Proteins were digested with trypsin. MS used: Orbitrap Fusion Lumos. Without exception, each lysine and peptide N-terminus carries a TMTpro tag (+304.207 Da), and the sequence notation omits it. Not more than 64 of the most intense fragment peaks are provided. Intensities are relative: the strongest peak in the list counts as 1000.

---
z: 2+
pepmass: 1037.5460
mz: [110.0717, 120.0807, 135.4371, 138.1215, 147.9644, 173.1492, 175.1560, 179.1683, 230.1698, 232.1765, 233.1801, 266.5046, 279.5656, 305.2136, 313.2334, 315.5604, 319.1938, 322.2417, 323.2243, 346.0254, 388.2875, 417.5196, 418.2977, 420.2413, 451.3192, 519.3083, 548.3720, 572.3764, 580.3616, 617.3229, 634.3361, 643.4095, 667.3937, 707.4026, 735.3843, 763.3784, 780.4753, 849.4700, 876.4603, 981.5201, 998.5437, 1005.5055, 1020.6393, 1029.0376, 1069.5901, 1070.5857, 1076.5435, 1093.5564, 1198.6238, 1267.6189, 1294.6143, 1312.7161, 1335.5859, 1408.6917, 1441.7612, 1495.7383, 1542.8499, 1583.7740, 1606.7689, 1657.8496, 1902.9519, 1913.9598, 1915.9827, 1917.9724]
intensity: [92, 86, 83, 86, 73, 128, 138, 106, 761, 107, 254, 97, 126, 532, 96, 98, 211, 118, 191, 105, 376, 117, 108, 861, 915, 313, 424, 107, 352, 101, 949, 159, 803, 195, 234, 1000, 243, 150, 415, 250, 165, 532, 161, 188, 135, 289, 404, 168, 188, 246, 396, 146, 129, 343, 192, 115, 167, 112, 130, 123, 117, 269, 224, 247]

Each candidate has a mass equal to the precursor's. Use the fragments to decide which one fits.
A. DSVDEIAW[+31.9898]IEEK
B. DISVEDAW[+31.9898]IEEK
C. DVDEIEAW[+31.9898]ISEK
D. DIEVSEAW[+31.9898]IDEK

DVDEIEAW[+31.9898]ISEK, option C. b and y ions matched: 3 for A, 3 for B, 15 for C and 3 for D.

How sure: 0.90
Ion assignments: 451.3192 = y_1 +K, 580.3616 = y_2 +E, 667.3937 = y_3 +S, 780.4753 = y_4 +I, 998.5437 = y_5 +W[+31.9898], 1069.5901 = y_6 +A, 1198.6238 = y_7 +E, 420.2413 = b_1 +D, 519.3083 = b_2 +V, 634.3361 = b_3 +D, 763.3784 = b_4 +E, 876.4603 = b_5 +I, 1005.5055 = b_6 +E, 1076.5435 = b_7 +A, 1294.6143 = b_8 +W[+31.9898], 981.5201 = y_5-NH3, 735.3843 = a_4, 1029.0376 = prec-NH3^2, 305.2136 = tag ion